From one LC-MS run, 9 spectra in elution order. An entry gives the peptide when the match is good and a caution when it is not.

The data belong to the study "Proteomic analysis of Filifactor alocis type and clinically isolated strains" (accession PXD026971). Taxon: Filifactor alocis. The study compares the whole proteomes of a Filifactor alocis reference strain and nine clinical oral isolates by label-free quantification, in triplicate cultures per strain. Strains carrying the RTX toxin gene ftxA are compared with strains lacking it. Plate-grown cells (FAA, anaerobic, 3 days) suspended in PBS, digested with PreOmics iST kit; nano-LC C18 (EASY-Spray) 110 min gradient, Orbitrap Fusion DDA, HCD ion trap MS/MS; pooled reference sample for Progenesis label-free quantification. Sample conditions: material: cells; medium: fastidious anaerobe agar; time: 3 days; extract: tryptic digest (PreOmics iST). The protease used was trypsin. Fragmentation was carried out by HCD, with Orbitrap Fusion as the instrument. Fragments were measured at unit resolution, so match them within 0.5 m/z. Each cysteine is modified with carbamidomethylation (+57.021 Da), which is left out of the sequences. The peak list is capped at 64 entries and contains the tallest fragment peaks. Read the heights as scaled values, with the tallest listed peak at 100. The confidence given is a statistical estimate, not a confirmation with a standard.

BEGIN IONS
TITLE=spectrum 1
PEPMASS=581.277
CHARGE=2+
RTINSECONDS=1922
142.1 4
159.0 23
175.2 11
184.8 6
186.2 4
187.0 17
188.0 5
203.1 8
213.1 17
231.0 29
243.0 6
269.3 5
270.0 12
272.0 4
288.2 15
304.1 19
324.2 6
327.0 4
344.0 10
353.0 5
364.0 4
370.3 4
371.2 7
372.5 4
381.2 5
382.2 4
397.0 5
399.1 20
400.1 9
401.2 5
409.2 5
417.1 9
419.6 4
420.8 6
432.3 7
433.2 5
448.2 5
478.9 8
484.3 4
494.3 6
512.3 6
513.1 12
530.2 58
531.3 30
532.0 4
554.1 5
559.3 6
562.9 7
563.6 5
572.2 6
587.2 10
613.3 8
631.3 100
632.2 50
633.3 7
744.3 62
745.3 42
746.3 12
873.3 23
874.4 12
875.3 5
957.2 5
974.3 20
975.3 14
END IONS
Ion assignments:
175.2  y1
304.1  y2
433.2  y3
631.3  y5
744.3  y6
873.3  y7
974.3  y8
187.0  b2
288.2  b3
417.1  b4
513.1  y4-NH3
270.0  b3-H2O
399.1  b4-H2O
159.0  a2
530.2  y4 or b5
613.3  b6-H2O or y5-H2O
632.2  y5 M+1
874.4  y7 M+1
975.3  y8 M+1
Hits:
* GETEITPEER as its M+1 isotope [secure, 99%]

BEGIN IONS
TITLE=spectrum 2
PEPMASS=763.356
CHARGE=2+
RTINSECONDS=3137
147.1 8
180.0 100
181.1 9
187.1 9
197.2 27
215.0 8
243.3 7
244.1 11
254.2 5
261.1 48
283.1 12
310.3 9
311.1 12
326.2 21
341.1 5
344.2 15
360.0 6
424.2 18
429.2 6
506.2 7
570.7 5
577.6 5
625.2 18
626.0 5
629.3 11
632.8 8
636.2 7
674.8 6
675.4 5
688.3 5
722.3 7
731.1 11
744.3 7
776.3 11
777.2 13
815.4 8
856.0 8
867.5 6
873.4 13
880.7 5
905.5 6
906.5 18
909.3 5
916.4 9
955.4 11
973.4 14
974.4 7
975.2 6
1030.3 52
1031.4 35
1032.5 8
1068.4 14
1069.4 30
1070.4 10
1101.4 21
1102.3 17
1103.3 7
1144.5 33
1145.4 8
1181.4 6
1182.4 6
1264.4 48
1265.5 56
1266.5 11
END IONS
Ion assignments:
147.1  y1
629.3  y5
815.4  y7
916.4  y8
973.4  y9
1030.3  y10
1101.4  y11
1264.4  y12
632.8  y12++
261.1  b2
424.2  b3
955.4  y9-H2O
974.4  y9 M+1
1031.4  y10 M+1
1102.3  y11 M+1
Hits:
* IM(+15.99)YAGGTGEGYVYK as its M+1 isotope [secure, 99%]

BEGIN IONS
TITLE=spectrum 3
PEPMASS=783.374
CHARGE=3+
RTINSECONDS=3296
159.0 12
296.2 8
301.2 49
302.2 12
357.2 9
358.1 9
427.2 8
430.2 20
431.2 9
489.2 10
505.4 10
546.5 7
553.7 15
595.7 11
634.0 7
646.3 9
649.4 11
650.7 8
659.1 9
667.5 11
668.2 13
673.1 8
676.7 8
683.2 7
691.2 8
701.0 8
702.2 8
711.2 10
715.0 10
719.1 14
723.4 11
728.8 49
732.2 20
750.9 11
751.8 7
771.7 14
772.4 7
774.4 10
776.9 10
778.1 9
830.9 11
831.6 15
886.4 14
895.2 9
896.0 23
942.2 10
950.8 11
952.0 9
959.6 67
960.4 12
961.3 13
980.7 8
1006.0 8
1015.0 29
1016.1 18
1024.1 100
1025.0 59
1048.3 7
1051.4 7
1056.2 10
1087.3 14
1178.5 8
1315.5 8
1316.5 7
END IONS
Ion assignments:
546.5  y4
489.2  y7++
723.4  y11++
830.9  y13++
959.6  y15++
1024.1  y16++
683.2  y16+++
728.8  y17+++
301.2  b2
430.2  b3
774.4  b6
1087.3  b17++
Hits:
* YHEQESQIPEEQFRELER as its M+1 isotope [secure, 99%]

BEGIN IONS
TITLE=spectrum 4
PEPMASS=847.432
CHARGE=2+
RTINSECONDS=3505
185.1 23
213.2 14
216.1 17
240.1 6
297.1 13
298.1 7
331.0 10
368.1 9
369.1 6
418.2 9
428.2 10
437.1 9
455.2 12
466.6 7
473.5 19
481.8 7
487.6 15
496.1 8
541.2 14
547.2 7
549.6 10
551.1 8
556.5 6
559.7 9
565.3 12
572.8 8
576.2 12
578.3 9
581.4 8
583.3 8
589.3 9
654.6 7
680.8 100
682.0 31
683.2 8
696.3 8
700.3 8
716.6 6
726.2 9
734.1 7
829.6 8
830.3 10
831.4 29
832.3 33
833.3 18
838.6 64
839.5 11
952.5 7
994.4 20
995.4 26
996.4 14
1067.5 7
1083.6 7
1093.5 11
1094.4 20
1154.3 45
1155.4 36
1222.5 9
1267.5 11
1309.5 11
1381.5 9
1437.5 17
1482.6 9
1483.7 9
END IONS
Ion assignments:
734.1  y6
831.4  y7
994.4  y8
1093.5  y9
547.2  y9++
700.3  b7
240.1  b2-H2O
297.1  b3-H2O
368.1  b4-H2O
455.2  b5-H2O
583.3  b6-H2O
683.2  b7-NH3
838.6  precursor-H2O++
Hits:
* Q(+0.98)QGASQVYPNAVFQR [outside chance, 25%]
* QQGASQ(+0.98)VYPNAVFQR [outside chance, 20%]
* QQGASQVYPNAVFQR as its M+1 isotope [outside chance, 15%]
* QQ(+0.98)GASQVYPNAVFQR [outside chance, 10%]

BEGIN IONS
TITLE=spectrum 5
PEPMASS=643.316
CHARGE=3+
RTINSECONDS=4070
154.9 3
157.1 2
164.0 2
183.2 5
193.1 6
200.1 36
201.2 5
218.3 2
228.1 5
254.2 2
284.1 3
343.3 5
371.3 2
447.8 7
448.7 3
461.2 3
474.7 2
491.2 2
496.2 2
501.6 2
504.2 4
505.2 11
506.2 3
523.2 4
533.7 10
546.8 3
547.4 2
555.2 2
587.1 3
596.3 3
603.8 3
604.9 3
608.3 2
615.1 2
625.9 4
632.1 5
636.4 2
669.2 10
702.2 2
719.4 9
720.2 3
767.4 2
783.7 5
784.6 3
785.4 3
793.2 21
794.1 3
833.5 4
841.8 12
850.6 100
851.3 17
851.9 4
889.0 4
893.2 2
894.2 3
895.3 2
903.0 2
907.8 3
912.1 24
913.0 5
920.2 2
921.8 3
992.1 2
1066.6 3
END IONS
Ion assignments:
523.2  y4
669.2  y11++
719.4  y12++
793.2  y13++
850.6  y14++
200.1  a2
505.2  y8++ or y4-H2O
Hits:
* NIDFTEVVDRTNYNAR as its M+1 isotope [secure, 99%]

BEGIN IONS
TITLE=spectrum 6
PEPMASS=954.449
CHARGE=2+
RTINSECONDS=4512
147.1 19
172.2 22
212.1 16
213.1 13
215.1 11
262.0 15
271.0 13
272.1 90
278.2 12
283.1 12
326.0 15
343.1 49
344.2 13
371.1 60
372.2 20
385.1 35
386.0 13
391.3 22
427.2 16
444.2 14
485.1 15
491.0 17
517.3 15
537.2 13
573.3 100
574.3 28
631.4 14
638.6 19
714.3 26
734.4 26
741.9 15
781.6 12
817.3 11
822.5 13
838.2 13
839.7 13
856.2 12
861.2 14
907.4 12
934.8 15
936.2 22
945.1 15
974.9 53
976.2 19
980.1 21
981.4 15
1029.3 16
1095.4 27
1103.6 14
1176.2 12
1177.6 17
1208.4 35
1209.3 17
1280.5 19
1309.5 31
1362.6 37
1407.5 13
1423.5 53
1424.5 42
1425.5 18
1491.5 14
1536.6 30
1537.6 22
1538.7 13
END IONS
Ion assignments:
147.1  y1
278.2  y2
391.3  y3
1208.4  y10
1309.5  y11
1423.5  y12
1536.6  y13
272.1  b3
371.1  b4
343.1  a4
945.1  precursor-H2O++
372.2  b4 M+1
1209.3  y10 M+1
1424.5  y12 M+1
1537.6  y13 M+1
Hits:
* GDVVINTNDMDDQVLMK as its M+1 isotope [probable, 85%]
* GDVVINTNDMDDQ(+0.98)VLMK [outside chance, 10%]

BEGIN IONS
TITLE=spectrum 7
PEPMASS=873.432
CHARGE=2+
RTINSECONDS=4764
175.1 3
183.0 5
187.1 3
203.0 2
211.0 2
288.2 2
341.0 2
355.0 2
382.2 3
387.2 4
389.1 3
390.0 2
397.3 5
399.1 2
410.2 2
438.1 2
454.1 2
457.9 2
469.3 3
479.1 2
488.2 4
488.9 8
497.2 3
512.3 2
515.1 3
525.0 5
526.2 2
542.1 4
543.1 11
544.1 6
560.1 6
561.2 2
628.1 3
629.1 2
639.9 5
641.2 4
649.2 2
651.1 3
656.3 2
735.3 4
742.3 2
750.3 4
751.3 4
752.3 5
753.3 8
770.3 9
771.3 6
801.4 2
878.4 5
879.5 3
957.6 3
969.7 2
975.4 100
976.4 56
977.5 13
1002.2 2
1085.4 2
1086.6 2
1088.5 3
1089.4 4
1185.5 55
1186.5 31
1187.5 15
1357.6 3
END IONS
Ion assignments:
175.1  y1
288.2  y2
387.2  y3
649.2  y5
750.3  y6
878.4  y8
975.4  y9
488.2  y9++
1088.5  y10
1185.5  y11
187.1  b2
389.1  b4
560.1  b6
770.3  b8
542.1  b6-H2O
543.1  b6-NH3
752.3  b8-H2O
753.3  b8-NH3
561.2  b6 M+1
879.5  y8 M+1
976.4  y9 M+1
1186.5  y11 M+1
Hits:
* GEDSGNPLPGATFDVIR as its M+1 isotope [secure, 99%]

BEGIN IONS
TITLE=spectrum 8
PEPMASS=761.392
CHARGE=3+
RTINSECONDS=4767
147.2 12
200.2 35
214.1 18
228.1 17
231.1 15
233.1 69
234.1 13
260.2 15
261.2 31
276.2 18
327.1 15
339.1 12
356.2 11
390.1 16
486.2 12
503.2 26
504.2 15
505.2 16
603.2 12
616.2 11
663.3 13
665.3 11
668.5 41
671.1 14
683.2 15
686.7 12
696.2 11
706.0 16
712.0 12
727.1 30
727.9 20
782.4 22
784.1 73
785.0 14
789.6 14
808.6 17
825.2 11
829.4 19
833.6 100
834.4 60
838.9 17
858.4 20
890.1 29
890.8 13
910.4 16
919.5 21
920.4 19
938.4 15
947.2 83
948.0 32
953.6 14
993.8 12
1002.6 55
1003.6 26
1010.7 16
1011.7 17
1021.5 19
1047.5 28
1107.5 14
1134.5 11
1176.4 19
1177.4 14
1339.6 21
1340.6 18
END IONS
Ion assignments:
147.2  y1
260.2  y2
505.2  y5
668.5  y6
782.4  y7
919.5  y8
1047.5  y9
1176.4  y10
1339.6  y11
727.1  y12++
784.1  y13++
833.6  y14++
890.1  y15++
947.2  y16++
261.2  b2
503.2  b4
616.2  b5
829.4  b7
1011.7  b17++
486.2  b4-NH3
233.1  a2
1002.6  b17-H2O++ or y17-NH3++
1177.4  y10 M+1
1340.6  y11 M+1
Hits:
* LFQNIVNLYEQHNYSSALK as its M+1 isotope [secure, 99%]

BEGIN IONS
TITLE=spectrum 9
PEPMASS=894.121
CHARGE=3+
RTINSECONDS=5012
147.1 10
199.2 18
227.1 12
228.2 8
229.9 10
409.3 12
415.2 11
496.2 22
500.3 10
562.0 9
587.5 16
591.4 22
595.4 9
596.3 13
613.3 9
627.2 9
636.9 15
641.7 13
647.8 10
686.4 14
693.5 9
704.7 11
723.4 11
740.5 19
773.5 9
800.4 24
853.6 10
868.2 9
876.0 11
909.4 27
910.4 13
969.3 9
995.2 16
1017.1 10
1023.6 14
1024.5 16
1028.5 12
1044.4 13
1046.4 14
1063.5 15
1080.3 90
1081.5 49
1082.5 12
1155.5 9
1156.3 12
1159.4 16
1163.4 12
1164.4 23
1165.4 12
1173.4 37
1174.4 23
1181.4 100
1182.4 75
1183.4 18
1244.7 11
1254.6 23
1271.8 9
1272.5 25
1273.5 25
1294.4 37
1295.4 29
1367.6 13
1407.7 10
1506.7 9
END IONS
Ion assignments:
147.1  y1
409.3  y3
496.2  y4
723.4  y6
909.4  y8
1023.6  y9
1080.3  y10
1181.4  y11
1294.4  y12
647.8  y12++
1407.7  y13
704.7  y13++
1506.7  y14
876.0  y16++
227.1  b2
500.3  b5
613.3  b6
1044.4  b10
1173.4  b11
1272.5  b12
636.9  b12++
693.5  b13++
800.4  b15++
1063.5  y10-NH3
1163.4  y11-H2O
1164.4  y11-NH3
1155.5  b11-H2O
1156.3  b11-NH3
1367.6  b13-H2O
199.2  a2
591.4  y11++ or y5-H2O
910.4  y8 M+1
1081.5  y10 M+1
1165.4  y11-NH3 M+1
1174.4  b11 M+1
1182.4  y11 M+1
1273.5  b12 M+1
1295.4  y12 M+1
Hits:
* LIEGSISDNDEVLITGNGENLSYVK as its M+1 isotope [secure, 99%]